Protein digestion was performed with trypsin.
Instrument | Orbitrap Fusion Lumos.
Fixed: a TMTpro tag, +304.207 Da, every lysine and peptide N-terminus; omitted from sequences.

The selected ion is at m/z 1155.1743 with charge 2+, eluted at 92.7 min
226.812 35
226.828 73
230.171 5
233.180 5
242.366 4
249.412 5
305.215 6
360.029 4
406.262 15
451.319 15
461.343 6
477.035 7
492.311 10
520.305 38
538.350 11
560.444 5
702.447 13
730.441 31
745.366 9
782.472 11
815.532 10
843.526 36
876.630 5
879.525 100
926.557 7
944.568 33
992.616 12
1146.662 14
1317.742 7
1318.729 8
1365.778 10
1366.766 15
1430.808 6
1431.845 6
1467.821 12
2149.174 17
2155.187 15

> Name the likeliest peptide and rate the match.
TNPLLTPFELPPFSK
Conf.: 99%

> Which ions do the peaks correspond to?
305.215 tag ion, 406.262 b1, 451.319 y1, 492.311 a2, 520.305 b2, 538.350 y2, 702.447 a4, 730.441 b4, 782.472 y4, 815.532 a5, 843.526 b5, 879.525 y5, 926.557 b6-H2O, 944.568 b6, 992.616 y6, 1146.662 prec-NH3++, 1317.742 b9, 1365.778 y9, 1430.808 b10